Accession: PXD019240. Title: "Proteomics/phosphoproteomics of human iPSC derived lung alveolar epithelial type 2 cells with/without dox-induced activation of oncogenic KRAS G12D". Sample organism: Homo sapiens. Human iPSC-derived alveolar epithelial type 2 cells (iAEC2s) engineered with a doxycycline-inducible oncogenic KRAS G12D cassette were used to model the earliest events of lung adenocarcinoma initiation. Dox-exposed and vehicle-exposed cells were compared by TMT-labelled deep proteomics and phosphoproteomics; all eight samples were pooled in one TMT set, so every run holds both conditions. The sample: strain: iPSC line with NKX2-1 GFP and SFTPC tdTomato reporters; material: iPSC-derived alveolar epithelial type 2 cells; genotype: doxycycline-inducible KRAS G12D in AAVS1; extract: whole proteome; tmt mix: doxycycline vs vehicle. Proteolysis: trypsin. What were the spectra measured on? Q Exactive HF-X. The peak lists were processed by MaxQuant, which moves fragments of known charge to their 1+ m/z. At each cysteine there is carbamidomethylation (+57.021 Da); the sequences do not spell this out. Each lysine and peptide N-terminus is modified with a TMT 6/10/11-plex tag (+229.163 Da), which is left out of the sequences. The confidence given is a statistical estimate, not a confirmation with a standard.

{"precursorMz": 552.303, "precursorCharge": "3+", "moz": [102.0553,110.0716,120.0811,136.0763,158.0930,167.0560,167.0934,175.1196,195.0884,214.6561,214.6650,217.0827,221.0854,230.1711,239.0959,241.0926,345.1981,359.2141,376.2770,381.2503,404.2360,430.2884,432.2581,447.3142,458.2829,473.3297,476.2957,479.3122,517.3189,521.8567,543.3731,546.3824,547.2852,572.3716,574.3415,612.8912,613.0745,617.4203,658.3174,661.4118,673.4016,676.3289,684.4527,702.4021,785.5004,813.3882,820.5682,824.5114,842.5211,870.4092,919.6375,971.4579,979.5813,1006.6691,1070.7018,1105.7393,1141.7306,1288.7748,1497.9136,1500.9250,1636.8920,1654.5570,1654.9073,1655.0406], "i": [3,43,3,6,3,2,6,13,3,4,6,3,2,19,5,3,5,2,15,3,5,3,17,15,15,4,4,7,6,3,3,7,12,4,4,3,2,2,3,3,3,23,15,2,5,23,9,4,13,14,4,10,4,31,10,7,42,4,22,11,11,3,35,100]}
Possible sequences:
1) DLLLTGHEDGTVR (almost certain)
PTMs: only the fixed ones; Chemical formula: C68[13C]4H120N19[15N]O24; Theoretical neutral mass: 1653.8889 Da; Intensity explained: 42%; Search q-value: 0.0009; Protein match: LLGL scribble cell polarity complex component 2 (LLGL2, Q6P1M3); Protein positions: 436-448
Peaks accounted for: y1 (175.1196) | y4 (432.2581) | y5 (547.2852) | y6 (676.3289) | y7 (813.3882) | y8 (870.4092) | y9 (971.4579) | b1 (345.1981) | b2 (458.2829) | b4 (684.4527) | b5 (785.5004) | b6 (842.5211) | b7 (979.5813) | y1-NH3 (158.0930) | y6-H2O (658.3174) | b6-H2O (824.5114) | a2 (430.2884) | a3 (543.3731) | precursor (1654.9073) | E immonium (102.0553) | H immonium (110.0716) | cleaved tag (230.1711)